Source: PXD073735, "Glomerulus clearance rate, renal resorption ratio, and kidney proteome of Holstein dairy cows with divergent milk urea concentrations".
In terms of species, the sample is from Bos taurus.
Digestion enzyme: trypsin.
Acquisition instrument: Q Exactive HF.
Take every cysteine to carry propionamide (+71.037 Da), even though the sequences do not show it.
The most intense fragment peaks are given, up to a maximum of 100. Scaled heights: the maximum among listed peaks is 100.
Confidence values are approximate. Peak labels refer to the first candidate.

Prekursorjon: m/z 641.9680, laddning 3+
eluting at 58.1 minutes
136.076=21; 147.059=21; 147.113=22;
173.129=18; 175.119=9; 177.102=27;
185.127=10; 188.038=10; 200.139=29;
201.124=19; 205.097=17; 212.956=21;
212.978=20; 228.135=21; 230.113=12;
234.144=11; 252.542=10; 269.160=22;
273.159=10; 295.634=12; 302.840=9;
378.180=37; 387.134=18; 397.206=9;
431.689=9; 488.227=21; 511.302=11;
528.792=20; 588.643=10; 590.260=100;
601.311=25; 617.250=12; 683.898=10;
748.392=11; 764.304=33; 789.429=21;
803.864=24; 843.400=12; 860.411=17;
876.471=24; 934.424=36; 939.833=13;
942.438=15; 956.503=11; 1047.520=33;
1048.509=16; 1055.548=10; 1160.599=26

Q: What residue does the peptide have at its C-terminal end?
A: The residue is lysine (K).

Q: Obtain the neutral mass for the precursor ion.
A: 1922.882 Da, where the mass equals 3 times (m/z − 1.00728).

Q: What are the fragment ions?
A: 147.113 (y1); 177.102 (a2); 205.097 (b2); 295.634 (y5^2); 378.180 (y3); 387.134 (int(CPD)); 590.260 (y5); 764.304 (y6); 803.864 (y13^2); 860.411 (y14^2); 934.424 (b8); 1047.520 (b9); 1160.599 (b10)

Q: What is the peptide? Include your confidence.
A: GFLTERDDILCPDCGK (0.99)

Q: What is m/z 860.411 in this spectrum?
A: The signal at m/z 860.411 corresponds to y14^2, namely the last 14 residues (LTERDDILCPDCGK), charge 2+.

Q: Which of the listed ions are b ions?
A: b2, b8, b9 and b10.

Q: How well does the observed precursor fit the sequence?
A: By calculation the m/z is 641.9695, which means an error of -2.3 ppm.

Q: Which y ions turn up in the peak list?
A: y1, y3, y5, y6, y13 and y14.